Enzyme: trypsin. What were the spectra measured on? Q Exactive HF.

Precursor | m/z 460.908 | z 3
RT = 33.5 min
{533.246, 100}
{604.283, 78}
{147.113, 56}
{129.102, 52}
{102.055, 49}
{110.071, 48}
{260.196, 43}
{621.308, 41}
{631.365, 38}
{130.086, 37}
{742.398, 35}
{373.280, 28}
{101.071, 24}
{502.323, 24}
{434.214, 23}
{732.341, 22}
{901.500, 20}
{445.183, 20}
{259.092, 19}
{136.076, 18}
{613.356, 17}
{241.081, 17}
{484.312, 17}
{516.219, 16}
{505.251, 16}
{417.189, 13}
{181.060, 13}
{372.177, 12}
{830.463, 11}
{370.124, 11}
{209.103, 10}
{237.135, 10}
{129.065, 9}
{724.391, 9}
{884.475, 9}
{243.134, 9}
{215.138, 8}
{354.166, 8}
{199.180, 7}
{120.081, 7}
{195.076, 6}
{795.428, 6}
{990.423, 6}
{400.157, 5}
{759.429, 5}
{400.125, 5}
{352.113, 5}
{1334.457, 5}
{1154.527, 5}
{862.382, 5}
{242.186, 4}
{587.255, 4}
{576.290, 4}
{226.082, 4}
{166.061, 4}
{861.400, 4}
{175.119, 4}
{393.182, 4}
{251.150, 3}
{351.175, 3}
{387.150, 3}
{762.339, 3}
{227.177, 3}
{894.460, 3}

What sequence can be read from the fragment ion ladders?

For the precursor at m/z 460.908 in charge state 3+, the neutral mass is 1379.702 Da.

y ladder (C-terminus first), start = water + proton (19.018):
y1 147.113: +128.095 = K
y2 260.196: +113.083 = L/I
y3 373.280: +113.084 = L/I
y4 502.323: +129.043 = E
y5 631.365: +129.042 = E
y6 759.429: +128.064 = Q
y7 830.463: +71.034 = A
y8 901.500: +71.037 = A
Last y ion to MH+: 479.21 = residues left unassigned

These singly charged ions give only part of the sequence: <479.21>AAQEELLK. L = Leu or Ile.

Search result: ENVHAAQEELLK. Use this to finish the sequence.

- ENVH: calculated 479.213, observed 479.21
The peptide's calculated mass is 1379.704 Da.

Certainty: almost certain, 99%
Peak annotations: imm(Q) at 101.071, a1 at 102.055, imm(H) at 110.071, y1-H2O at 129.102, y1-NH3 at 130.086, y1 at 147.113, internal-LL-CO at 199.180, internal-HA at 209.103, internal-EL-CO at 215.138, b2-H2O at 226.082, internal-LL at 227.177, internal-VH at 237.135, internal-EE-H2O at 241.081, y2-H2O at 242.186, internal-EL at 243.134, internal-EE at 259.092, y2 at 260.196, internal-NVH at 351.175, internal-EEL-H2O at 354.166, internal-EEL at 372.177, y3 at 373.280, internal-QEE at 387.150, y4-H2O at 484.312, y4 at 502.323, b5-H2O at 533.246, b6-H2O at 604.283, y5-H2O at 613.356, y5 at 631.365, b7-H2O at 732.341, y6-NH3 at 742.398, y6 at 759.429, y7 at 830.463, y8-NH3 at 884.475, y8 at 901.500, b9-H2O at 990.423